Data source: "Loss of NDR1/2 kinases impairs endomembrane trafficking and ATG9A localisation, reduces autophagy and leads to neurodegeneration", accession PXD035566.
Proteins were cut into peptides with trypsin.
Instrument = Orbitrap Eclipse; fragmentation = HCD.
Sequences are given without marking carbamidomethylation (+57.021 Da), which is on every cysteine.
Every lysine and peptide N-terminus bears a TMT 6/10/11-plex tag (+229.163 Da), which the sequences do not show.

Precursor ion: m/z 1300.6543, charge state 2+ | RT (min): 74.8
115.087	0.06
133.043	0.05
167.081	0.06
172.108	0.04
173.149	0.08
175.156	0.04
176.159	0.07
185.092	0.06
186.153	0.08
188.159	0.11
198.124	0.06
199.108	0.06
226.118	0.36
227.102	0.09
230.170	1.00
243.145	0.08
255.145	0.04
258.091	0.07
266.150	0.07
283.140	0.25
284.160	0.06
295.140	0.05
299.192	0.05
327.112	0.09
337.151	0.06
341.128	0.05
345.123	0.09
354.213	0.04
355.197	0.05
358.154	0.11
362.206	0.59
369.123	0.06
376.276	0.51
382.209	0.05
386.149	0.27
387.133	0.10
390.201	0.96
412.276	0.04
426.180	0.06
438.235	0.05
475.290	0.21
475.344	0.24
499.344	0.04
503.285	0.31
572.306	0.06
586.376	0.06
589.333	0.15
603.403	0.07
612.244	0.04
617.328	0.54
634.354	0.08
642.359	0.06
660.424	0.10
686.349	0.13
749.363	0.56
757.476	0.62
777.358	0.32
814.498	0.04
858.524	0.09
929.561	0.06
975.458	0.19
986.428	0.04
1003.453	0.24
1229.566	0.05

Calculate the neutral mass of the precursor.
Evaluating 2 × (m/z − 1.00728) gives 2599.294 Da.

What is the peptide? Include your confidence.
CLNCPEPQCPSVATPGQVK
Confidence in the match: 99%

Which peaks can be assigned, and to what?
376.276 y1, 475.344 y2, 603.403 y3, 660.424 y4, 757.476 y5, 858.524 y6, 929.561 y7, 390.201 b1, 503.285 b2, 617.328 b3, 777.358 b4, 1003.453 b6, 586.376 y3-NH3, 986.428 b6-NH3, 362.206 a1, 475.290 a2, 589.333 a3, 749.363 a4, 975.458 a6, 167.081 int(PS-H2O), 185.092 int(PS), 198.124 int(PQ-CO), 199.108 int(TP), 226.118 int(PQ), 227.102 int(PE), 258.091 int(CP), 266.150 int(PSV-H2O), 283.140 int(PGQ), 284.160 int(PSV), 327.112 int(CPS-H2O), 345.123 int(CPS), 355.197 int(PSVA), 369.123 int(CPE-H2O), 382.209 int(PGQV), 386.149 int(PQC), 387.133 int(CPE), 612.244 int(PEPQC), 133.043 C(cam) immonium, 230.170 intact tag

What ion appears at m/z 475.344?
m/z 475.344 is due to y2, that is, the last 2 residues (VK), charge 1+.

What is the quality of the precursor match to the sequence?
Error in ppm: -0.8 (calculated m/z 1300.6554).